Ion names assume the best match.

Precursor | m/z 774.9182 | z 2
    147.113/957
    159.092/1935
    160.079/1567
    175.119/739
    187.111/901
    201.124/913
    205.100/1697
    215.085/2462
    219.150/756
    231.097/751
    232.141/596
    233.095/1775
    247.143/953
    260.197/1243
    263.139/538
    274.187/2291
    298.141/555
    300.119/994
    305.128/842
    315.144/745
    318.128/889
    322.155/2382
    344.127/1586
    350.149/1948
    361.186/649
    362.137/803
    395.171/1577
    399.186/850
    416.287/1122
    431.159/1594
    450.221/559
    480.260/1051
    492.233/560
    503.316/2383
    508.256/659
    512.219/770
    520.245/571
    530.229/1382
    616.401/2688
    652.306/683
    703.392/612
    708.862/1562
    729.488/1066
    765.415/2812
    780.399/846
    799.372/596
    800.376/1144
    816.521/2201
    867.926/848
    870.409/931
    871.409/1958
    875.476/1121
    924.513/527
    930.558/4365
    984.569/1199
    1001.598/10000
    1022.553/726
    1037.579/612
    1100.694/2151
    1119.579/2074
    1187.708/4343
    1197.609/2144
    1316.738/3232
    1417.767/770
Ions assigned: y10 = 1001.60, y9 = 930.56, y12 = 1187.71, y13 = 1316.74, y6 = 616.40, b2-H2O = 215.09, y5 = 503.32, y8 = 816.52, b2 = 233.10, a2 = 205.10, b4-H2O = 431.16, b3-H2O = 344.13, b5-H2O = 530.23, y2 = 260.20, y10-NH3 = 984.57, y4 = 416.29, y7 = 729.49, internal TES-H2O = 300.12, y1 = 147.11, internal SI = 201.12, internal TES = 318.13, b3 = 362.14, internal TE = 231.10
Possible peptides:
  MTESVANSILSGVLK (prob. 0.99)
Monoisotopic mass: 1547.8229 Da
Precursor error: -0.7 ppm
Intensity explained: 52%
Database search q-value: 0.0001
Measured neutral mass: 1547.822 Da
Order not fixed by the main ion series: M1-T2, S4-V5, G12-V13

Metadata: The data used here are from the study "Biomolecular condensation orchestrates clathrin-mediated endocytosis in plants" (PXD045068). Organism of origin: Arabidopsis thaliana. PSB-D Arabidopsis cell suspension cultures expressing AtEH1-linker-TurboID; biotinylated proteins streptavidin-enriched and digested; LC-MS/MS on Q Exactive; Mascot search; enrichment scored against unrelated-bait TurboID datasets. Protease: trypsin. The spectra were recorded on Q Exactive.